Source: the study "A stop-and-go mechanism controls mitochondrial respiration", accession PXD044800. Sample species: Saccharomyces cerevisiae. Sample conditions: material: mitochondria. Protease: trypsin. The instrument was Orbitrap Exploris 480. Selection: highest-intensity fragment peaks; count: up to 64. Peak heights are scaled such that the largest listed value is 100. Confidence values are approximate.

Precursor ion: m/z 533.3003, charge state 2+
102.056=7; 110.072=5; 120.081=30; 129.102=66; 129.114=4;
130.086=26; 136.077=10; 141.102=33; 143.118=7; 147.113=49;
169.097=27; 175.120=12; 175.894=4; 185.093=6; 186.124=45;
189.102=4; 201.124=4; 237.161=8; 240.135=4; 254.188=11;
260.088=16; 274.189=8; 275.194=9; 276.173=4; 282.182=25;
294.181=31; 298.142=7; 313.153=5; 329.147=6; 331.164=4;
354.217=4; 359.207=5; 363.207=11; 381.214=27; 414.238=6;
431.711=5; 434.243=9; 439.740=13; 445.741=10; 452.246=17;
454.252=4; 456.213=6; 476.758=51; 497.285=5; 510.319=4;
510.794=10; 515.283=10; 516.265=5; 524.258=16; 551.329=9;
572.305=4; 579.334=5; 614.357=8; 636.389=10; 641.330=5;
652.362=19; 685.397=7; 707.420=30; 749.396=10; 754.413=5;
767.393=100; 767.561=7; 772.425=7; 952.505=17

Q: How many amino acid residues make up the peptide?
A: Peptide length = 9 residues.

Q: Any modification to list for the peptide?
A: Yes. What should be reported: carbamidomethylation on K2.

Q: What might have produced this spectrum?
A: {"LK(cam)DTVASFK": "90%"}

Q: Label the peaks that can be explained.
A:
y7	767.393
y1-H2O	129.102
y8^2	476.758
y1	147.113
y2	294.181
imm(F)	120.081
y3	381.214
y1-NH3	130.086
b2-NH3	282.182
y6	652.362
y4	452.246
y8	952.505
y3-H2O	363.207
b4	515.283
y7-H2O	749.396
y4-H2O	434.243
y5	551.329
b5	614.357
b6	685.397
b7	772.425
b3	414.238
b7-H2O	754.413
y2-H2O	276.173
internal-TV	201.124

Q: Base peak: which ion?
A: It is y7 at m/z 767.393: the last 7 residues (DTVASFK), charge 1+.

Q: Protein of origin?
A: ATP synthase subunit beta, mitochondrial (ATP2, P00830), residues 467 to 475.